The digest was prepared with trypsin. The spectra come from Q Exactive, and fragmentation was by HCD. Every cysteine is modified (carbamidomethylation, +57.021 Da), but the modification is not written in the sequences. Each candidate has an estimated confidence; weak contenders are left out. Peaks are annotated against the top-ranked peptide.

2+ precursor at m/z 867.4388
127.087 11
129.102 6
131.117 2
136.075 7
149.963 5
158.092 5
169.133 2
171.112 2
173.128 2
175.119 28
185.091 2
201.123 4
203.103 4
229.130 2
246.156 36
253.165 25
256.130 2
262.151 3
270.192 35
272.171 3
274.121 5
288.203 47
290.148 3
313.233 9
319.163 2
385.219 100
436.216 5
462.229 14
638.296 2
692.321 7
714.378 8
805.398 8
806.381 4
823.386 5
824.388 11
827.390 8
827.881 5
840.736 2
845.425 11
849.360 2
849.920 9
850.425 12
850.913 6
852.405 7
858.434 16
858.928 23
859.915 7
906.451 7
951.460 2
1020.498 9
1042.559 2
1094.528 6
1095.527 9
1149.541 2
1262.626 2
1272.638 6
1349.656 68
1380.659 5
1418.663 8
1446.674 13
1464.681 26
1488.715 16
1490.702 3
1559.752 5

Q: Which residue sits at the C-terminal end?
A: Residue: arginine (R).

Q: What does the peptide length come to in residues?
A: 15 residues long.

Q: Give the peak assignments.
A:
158.092,y1-NH3
173.128,internal SL-CO
175.119,y1
201.123,internal SL
229.130,y2-NH3
246.156,y2
253.165,b2-NH3
270.192,b2
385.219,b3
462.229,y4
692.321,y6
714.378,b6
805.398,y7
858.434,parent-H2O^2
858.928,parent-NH3^2
906.451,y8
1020.498,y9
1042.559,b9
1149.541,y10
1262.626,y11
1272.638,b11
1349.656,y12
1446.674,y13-H2O
1464.681,y13
1488.715,b13
1559.752,b14

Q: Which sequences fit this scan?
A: LRDSLENTLTESEAR
P(correct): 99%
Other possibilities: none close

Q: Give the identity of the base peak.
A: The m/z 385.219 peak is b3, meaning the first 3 residues (LRD), charge 1+.

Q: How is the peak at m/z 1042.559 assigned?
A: m/z: 1042.559 | Ion: b9 | Description: the first 9 residues (LRDSLENTL), charge 1+